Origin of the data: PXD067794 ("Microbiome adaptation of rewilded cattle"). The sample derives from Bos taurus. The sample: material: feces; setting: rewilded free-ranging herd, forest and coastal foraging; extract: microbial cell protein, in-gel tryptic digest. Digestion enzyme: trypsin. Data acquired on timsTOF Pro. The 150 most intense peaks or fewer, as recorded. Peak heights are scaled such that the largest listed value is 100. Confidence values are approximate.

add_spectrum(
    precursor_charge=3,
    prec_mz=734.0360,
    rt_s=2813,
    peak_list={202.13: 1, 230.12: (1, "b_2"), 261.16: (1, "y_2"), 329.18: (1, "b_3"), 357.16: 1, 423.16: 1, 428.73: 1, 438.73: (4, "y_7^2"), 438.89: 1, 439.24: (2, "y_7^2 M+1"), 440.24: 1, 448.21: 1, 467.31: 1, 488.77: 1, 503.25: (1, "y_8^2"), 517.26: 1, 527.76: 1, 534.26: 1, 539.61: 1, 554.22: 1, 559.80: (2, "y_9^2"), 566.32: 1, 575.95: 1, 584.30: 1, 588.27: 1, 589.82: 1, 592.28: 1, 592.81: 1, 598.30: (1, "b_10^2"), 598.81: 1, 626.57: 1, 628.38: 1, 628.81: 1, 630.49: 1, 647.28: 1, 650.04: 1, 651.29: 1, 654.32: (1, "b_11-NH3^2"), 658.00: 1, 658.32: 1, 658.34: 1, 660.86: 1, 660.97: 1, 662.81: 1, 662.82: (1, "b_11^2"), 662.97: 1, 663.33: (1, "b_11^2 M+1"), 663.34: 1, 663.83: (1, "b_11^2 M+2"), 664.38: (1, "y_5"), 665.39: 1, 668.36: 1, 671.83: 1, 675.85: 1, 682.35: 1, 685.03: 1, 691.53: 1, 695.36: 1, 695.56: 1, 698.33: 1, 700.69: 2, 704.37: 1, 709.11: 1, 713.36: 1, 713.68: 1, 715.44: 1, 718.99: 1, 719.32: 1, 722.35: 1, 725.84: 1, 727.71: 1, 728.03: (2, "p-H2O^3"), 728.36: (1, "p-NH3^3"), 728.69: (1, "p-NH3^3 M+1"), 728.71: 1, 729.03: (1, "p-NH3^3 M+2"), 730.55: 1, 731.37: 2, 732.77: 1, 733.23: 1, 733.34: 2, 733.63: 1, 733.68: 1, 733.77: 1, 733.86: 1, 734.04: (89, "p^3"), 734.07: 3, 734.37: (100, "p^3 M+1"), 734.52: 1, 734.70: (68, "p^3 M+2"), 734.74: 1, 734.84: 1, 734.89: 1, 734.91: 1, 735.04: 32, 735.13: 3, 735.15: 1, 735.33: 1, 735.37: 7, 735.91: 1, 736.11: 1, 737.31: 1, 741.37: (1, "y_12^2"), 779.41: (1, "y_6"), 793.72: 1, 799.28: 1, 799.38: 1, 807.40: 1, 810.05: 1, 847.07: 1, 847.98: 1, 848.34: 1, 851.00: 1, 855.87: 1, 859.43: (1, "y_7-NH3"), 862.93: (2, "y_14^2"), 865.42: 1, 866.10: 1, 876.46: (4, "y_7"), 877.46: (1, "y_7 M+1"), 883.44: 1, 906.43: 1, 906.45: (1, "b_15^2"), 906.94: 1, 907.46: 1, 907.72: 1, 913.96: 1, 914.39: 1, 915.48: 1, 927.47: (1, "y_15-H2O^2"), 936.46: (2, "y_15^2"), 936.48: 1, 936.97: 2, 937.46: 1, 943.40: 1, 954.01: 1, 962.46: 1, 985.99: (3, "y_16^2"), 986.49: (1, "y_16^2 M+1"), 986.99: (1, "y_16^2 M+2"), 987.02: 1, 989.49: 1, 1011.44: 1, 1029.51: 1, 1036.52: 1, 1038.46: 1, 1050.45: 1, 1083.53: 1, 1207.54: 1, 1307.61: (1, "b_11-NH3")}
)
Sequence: TQVFKDFSELEPDKFQNK (confident)
PTMs: none
Calculated monoisotopic mass: 2199.0848 Da
Mass error: +0.6 ppm
Matched intensity: 69%
Bond coverage: 11 of 17
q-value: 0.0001
Protein: Glycogen phosphorylase, liver form (PYGL, Q0VCM4)
Residues: 466-483
Taxon: Bos taurus
Observed mass: 2199.086 Da
Residues whose order the peaks leave open: T1-Q2, K5-D6, F7-E9, K14-F15, N17-K18